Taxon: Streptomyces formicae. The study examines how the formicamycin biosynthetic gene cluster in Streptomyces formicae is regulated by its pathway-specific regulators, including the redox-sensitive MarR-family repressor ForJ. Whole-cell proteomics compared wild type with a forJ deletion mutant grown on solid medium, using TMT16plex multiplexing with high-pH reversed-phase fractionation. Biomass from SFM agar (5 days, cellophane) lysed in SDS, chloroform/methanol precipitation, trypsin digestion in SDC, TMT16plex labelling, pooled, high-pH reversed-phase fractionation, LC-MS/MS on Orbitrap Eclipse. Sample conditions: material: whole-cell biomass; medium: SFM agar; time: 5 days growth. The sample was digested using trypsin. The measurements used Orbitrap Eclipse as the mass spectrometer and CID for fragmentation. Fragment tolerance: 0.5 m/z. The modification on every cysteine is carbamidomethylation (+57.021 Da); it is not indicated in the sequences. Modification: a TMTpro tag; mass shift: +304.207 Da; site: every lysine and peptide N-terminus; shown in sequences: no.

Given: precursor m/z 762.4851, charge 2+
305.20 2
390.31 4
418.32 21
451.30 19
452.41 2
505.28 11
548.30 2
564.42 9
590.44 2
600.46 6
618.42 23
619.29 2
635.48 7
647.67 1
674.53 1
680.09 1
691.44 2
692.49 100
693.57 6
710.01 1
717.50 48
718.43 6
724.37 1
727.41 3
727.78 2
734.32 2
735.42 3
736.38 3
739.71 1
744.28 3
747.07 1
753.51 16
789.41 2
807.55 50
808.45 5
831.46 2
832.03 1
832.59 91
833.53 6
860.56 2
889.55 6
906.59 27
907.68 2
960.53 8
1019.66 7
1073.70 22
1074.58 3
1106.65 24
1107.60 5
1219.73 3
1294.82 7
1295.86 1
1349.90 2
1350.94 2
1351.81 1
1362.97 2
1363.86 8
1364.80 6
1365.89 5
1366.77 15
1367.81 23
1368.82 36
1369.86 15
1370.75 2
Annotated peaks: 390.31: a1, 418.32: b1, 451.30: y1, 452.41: y1 iso1, 505.28: b2, 564.42: y2, 590.44: a3, 600.46: b3-H2O, 618.42: b3, 619.29: b3 iso1, 635.48: y3, 692.49: y4, 693.57: y4 iso1, 717.50: b4, 718.43: b4 iso1, 753.51: parent-H2O²⁺, 807.55: y5, 808.45: y5 iso1, 832.59: b5, 833.53: b5 iso1, 906.59: y6, 907.68: y6 iso1, 960.53: b7, 1019.66: y7, 1073.70: b8, 1074.58: b8 iso1, 1106.65: y8, 1107.60: y8 iso1
Best candidate: LSIVN[+0.9840]GAIK
Match confidence: secure, 99%
Formula: C57[13C]14H124N12[15N]4O19
Calculated mass: 1522.9580 Da
Mass error: -1.5 ppm
Intensity explained: 75%
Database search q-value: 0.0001
Precursor neutral mass: 1522.956 Da